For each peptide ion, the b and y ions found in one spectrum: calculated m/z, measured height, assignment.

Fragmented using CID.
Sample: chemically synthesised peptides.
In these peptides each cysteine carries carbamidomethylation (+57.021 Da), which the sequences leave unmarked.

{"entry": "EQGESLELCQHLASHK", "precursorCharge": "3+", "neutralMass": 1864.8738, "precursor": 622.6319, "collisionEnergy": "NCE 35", "peakList": [[711.86,100,"y(12) 2+"],[804.89,56,"y(14) 2+"],[611.80,53,"y(10) 2+"],[668.35,30,"y(11) 2+"],[547.28,22,"y(9) 2+"],[712.83,20,"b(12) 2+"],[776.38,8,"y(13) 2+"],[490.74,8,"y(8) 2+"],[531.20,5,"b(5)"],[410.72,2,"y(7) 2+"],[258.11,2,"b(2)"],[860.39,1,"b(15) 2+"],[773.33,1,"b(7)"],[442.24,1,"y(4)"],[371.20,1,"y(3)"],[555.32,1,"y(5)"],[820.44,1,"y(7)"],[346.70,1,"y(6) 2+"],[444.17,1,"b(4)"],[748.35,1,"b(13) 2+"],[284.17,1,"y(2)"],[692.38,1,"y(6)"],[791.86,1,"b(14) 2+"],[644.29,1,"b(6)"],[656.29,1,"b(11) 2+"],[980.47,1,"y(8)"],[886.42,1,"b(8)"],[1046.45,1,"b(9)"],[315.13,1,"b(3)"],[278.17,1,"y(5) 2+"],[221.62,1,"y(4) 2+"],[186.11,1,"y(3) 2+"],[1311.56,1,"b(11)"],[1093.56,1,"y(9)"]]}

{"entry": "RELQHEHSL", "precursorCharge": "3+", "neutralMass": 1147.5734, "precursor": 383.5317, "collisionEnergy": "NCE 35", "peakList": [[465.73,100,"b(7) 2+"],[509.25,42,"b(8) 2+"],[219.13,20,"y(2)"],[527.29,16,"b(4)"],[332.68,12,"b(5) 2+"],[622.29,11,"y(5)"],[399.24,10,"b(3)"],[311.65,8,"y(5) 2+"],[485.24,7,"y(4)"],[397.20,7,"b(6) 2+"],[793.40,7,"b(6)"],[132.10,5,"y(1)"],[286.15,4,"b(2)"],[664.35,4,"b(5)"],[356.19,2,"y(3)"],[110.07,2,"imm(H)"],[243.12,2,"y(4) 2+"],[432.22,1,"y(7) 2+"],[264.15,1,"b(4) 2+"],[496.74,1,"y(8) 2+"],[863.44,1,"y(7)"],[750.35,1,"y(6)"],[375.68,1,"y(6) 2+"],[178.60,1,"y(3) 2+"],[143.58,1,"b(2) 2+"],[992.48,1,"y(8)"]]}

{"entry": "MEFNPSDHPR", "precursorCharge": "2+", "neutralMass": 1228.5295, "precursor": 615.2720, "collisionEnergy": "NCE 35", "peakList": [[708.34,100,"y(6)"],[261.09,42,"b(2)"],[822.39,29,"y(7)"],[409.23,28,"y(3)"],[969.45,21,"y(8)"],[958.37,15,"b(8)"],[272.17,14,"y(2)"],[522.20,14,"b(4)"],[354.67,13,"y(6) 2+"],[408.16,10,"b(3)"],[821.31,8,"b(7)"],[549.75,7,"y(9) 2+"],[411.70,5,"y(7) 2+"],[524.26,4,"y(4)"],[1098.50,2,"y(9)"],[706.29,1,"b(6)"],[175.12,1,"y(1)"],[1055.43,1,"b(9)"],[479.69,1,"b(8) 2+"],[619.25,1,"b(5)"],[306.15,1,"y(5) 2+"],[611.29,1,"y(5)"]]}

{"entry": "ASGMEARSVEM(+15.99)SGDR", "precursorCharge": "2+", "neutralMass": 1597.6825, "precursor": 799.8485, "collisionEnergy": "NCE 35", "peakList": [[1018.46,100,"b(10)"],[562.26,87,"y(10) 2+"],[1424.58,84,"b(14)"],[581.23,46,"y(5)"],[896.38,28,"y(8)"],[703.32,27,"b(7)"],[710.28,23,"y(6)"],[720.81,22,"y(13) 2+"],[889.42,18,"b(9)"],[434.20,15,"y(4)"],[1165.50,15,"b(11)"],[764.33,11,"y(14) 2+"],[712.79,10,"b(14) 2+"],[692.30,7,"y(12) 2+"],[547.22,7,"b(6)"],[476.18,7,"b(5)"],[347.14,7,"b(4)"],[347.17,7,"y(3)"],[809.35,6,"y(7)"],[583.25,6,"b(11) 2+"],[1252.53,6,"b(12)"],[1252.56,6,"y(11)"],[1309.55,3,"b(13)"],[290.15,3,"y(2)"],[405.18,3,"y(7) 2+"],[655.28,2,"b(13) 2+"],[445.21,1,"b(9) 2+"],[352.16,1,"b(7) 2+"],[1123.52,1,"y(10)"]]}

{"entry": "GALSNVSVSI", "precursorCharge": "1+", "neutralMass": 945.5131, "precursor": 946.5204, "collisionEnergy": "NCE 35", "peakList": [[728.39,100,"b(8)"],[815.43,32,"b(9)"],[542.29,24,"b(6)"],[629.33,12,"b(7)"],[818.46,4,"y(8)"],[705.38,4,"y(7)"],[618.35,3,"y(6)"],[504.30,2,"y(5)"],[443.22,1,"b(5)"],[329.18,1,"b(4)"],[405.23,1,"y(4)"],[318.20,1,"y(3)"]]}